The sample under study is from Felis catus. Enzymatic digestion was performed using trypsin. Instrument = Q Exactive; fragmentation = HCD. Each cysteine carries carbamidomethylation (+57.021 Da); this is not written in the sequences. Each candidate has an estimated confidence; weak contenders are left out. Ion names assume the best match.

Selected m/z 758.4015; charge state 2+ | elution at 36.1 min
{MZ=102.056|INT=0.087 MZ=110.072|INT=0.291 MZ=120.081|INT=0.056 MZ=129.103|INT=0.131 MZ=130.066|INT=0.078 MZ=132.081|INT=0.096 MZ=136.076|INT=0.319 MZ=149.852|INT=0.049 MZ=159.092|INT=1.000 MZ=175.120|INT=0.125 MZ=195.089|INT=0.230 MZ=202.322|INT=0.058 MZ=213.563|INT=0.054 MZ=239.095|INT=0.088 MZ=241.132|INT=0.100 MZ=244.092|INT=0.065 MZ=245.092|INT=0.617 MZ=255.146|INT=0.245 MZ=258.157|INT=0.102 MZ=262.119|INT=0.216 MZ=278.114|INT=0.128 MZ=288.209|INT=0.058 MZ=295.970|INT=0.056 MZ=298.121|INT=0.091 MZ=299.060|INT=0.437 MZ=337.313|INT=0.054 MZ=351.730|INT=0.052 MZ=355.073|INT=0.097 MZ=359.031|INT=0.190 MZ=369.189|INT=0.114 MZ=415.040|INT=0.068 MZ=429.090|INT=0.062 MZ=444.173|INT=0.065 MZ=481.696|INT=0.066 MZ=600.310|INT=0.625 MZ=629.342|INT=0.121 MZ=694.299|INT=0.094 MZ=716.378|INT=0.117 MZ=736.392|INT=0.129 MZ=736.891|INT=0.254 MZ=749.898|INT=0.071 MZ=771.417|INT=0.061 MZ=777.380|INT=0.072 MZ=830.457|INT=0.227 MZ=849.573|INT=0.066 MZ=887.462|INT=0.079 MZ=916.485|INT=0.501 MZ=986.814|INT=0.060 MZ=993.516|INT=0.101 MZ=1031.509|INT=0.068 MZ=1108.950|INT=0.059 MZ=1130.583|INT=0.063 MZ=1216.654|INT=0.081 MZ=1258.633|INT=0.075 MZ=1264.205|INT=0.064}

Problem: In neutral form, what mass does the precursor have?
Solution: The calculation (m/z − 1.00728) × 2 returns 1514.788 Da.

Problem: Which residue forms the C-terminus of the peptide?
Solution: Arginine (R)

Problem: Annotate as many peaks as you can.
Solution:
175.120,y1
629.342,y5
716.378,y6
916.485,y8
1031.509,y9
1130.583,y10
1258.633,y11
258.157,b2
600.310,b5
887.462,b8
255.146,y2-NH3
241.132,b2-NH3
369.189,b3-NH3
749.898,precursor-NH3(2+)
136.076,imm(Y)

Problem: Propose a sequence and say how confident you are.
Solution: TRQVDTVSPPYPR (prob. 0.99)

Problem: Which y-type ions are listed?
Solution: y1, y5, y6, y8, y9, y10 and y11.

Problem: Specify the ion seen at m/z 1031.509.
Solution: m/z 1031.509, ion y9, the last 9 residues (DTVSPPYPR), charge 1+.

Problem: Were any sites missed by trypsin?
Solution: Total missed: 1 (after R2).